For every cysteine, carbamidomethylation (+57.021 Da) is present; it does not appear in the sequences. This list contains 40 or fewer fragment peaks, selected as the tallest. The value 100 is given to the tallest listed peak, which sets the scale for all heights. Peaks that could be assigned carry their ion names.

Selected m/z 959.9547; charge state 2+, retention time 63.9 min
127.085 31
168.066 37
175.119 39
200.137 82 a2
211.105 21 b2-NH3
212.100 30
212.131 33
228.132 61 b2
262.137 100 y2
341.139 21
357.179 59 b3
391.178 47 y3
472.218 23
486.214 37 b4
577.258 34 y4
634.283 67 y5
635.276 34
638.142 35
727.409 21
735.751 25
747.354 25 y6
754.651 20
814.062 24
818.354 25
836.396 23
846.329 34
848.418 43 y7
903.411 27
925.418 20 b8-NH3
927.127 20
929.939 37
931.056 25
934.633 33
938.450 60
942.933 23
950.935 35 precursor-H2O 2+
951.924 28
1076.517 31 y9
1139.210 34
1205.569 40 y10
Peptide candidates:
1. NLEEGK[Carbamyl]EVETLGWEDK	0.90
Modifications: carbamylation on K6
Calculated mass: 1917.8956 Da
Precursor mass error: -0.4 ppm
Matched intensity: 49%
Cleavages seen: 11 of 15
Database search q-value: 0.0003
Source protein: Inorganic pyrophosphatase (ppa, I3R2F0)
Protein positions: 143-158
Taxon: Haloferax mediterranei
Order not shown by the fragments: N1-L2, G5-K6, V8-E9, D15-K16

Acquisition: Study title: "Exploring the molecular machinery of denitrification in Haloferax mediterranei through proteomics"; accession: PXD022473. Biological source: Haloferax mediterranei ATCC 33500. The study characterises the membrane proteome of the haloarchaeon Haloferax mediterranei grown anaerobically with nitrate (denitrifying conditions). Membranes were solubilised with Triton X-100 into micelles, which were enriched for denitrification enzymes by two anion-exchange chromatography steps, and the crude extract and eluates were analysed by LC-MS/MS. Membrane pellet solubilised with Triton X-100, enriched by DEAE-Sepharose then Q-Sepharose; TCA precipitation, reduction, alkylation, trypsin in-solution digestion, C18 desalting; Agilent 1290 LC with AdvanceBio peptide mapping column, 6550 QTOF, positive ESI, Auto MS/MS top 20. Sample conditions: strain: R-4 (ATCC 33500); material: membrane fraction (detergent micelles); genotype: wild type; treatment: anaerobic with 50 mM nitrate (denitrifying); time: 6 days anaerobic incubation; medium: 20% salt water with 0.5% yeast extract; extract: Triton X-100 solubilised membrane proteins; method: reversed-phase peptide LC, positive ESI QTOF, Auto MS/MS. The digestion used trypsin. The method of fragmentation was CID.